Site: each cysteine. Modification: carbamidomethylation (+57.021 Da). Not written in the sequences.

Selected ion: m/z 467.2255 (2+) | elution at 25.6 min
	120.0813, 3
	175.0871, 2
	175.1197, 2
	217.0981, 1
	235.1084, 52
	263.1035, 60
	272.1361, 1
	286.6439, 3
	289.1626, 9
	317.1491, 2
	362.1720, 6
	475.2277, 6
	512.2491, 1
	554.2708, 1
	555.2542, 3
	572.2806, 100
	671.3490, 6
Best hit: DFVPGENR
Conf.: 0.99
Formula: C40H60N12O14 | Share of listed intensity explained: 98% | Bond coverage: 5 of 7 | Source protein: Toll-like receptor 5 (TLR5, O60602) | Organism: Homo sapiens | Neutral mass: 932.436 Da
Peaks accounted for: 120.0813 = immonium F; 175.1197 = y1; 235.1084 = a2; 263.1035 = b2; 272.1361 = y2-NH3; 286.6439 = y5++; 289.1626 = y2; 362.1720 = b3; 475.2277 = y4; 554.2708 = y5-H2O; 555.2542 = y5-NH3; 572.2806 = y5; 671.3490 = y6

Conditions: The biological material was derived from Homo sapiens. Proteolysis: trypsin. Fragmentation type: HCD.